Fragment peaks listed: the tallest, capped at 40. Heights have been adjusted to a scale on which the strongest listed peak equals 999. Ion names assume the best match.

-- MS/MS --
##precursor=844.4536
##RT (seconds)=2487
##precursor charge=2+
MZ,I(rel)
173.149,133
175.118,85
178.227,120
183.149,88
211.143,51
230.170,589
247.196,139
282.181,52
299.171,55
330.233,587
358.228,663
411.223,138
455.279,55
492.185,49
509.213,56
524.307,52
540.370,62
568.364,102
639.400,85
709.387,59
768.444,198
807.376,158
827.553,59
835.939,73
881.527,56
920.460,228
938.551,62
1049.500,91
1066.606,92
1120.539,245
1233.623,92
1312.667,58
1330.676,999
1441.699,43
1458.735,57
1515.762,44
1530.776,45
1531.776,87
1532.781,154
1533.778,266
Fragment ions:
175.118 → y1 +R
509.213 → y4 +C(+57.02)SS
807.376 → y7 +GQI
920.460 → y8 +I
1049.500 → y9 +E
1120.539 → y10 +A
1233.623 → y11 +I
1330.676 → y12 +P
358.228 → b1 +(+229.16)-Q
455.279 → b2 +P
568.364 → b3 +I
639.400 → b4 +A
768.444 → b5 +E
881.527 → b6 +I
938.551 → b7 +G
1066.606 → b8 +Q
492.185 → y4-NH3
1312.667 → y12-H2O
330.233 → a1
540.370 → a3
835.939 → prec-NH3++
183.149 → int. PI-CO
211.143 → int. PI
282.181 → int. PIA
299.171 → int. IGQ
411.223 → int. PIAE
524.307 → int. PIAEI
230.170 → cleaved tag
Peptide matches:
1) (+229.16)-QPIAEIGQIC(+57.02)SSR (near certain, 99%)
PTMs: a TMT 6/10/11-plex tag on the N-terminus and carbamidomethylation on C10
Theoretical neutral mass: 1686.8926 Da
Bonds covered: 10 of 12
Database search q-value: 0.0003
From protein: Cysteine desulfurase (Nfs1, Q99P39)
Position in protein: 207-219
Protein's organism: Rattus norvegicus
Order not fixed by the main ion series: C10-S12

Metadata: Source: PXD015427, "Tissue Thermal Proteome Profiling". The sample comes from Rattus norvegicus. enzyme=trypsin. The measurements used Q Exactive as the mass spectrometer and HCD for fragmentation.